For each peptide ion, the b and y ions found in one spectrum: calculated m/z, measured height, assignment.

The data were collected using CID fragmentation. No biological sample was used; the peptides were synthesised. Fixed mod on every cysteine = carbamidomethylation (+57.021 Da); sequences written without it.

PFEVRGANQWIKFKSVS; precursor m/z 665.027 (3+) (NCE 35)
851.465; 100% b14(2+)
874.976; 83% y15(2+)
593.294; 69% b10(2+)
695.409; 59% y6
948.510; 59% y16(2+)
500.254; 48% b9(2+)
808.493; 48% y7
649.836; 45% b11(2+)
810.454; 45% y14(2+)
999.501; 45% b9
567.314; 41% y5
894.981; 41% b15(2+)
787.417; 38% b13(2+)
629.341; 28% b5
757.399; 24% b7
871.442; 24% b8
944.515; 24% b16(2+)
245.128; 17% b2
374.171; 17% b3
994.572; 17% y8
618.840; 14% y10(2+)
1185.580; 14% b10
420.245; 10% y4
436.225; 10% b8(2+)
497.790; 10% y8(2+)
654.359; 10% y11(2+)
713.883; 10% b12(2+)
760.920; 10% y13(2+)
1298.664; 10% b11
315.174; 7% b5(2+)
379.203; 7% b7(2+)
404.750; 7% y7(2+)
473.239; 7% b4
561.819; 7% y9(2+)
686.362; 7% b6

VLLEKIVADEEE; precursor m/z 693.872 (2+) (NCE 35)
795.534; 100% b7
592.210; 75% y5
866.571; 54% b8
521.173; 27% y4
981.598; 27% b9
620.345; 25% b11(2+)
1110.641; 17% b10
1174.584; 15% y10
587.796; 12% y10(2+)
1239.683; 10% b11
583.381; 9% b5
406.146; 8% y3
1061.500; 8% y9
804.362; 7% y7
277.103; 6% y2
455.286; 6% b4
932.457; 6% y8
213.160; 4% b2
326.244; 3% b3
555.824; 3% b10(2+)
644.338; 3% y11(2+)
531.253; 2% y9(2+)
491.303; 1% b9(2+)

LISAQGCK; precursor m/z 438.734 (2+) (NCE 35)
650.293; 100% y6
227.175; 25% b2
364.165; 5% y3
492.223; 5% y4
563.261; 5% y5
314.207; 3% b3
513.303; 3% b5
325.650; 2% y6(2+)
382.192; 2% y7(2+)
730.355; 2% b7
763.377; 2% y7
147.113; 1% y1
385.245; 1% b4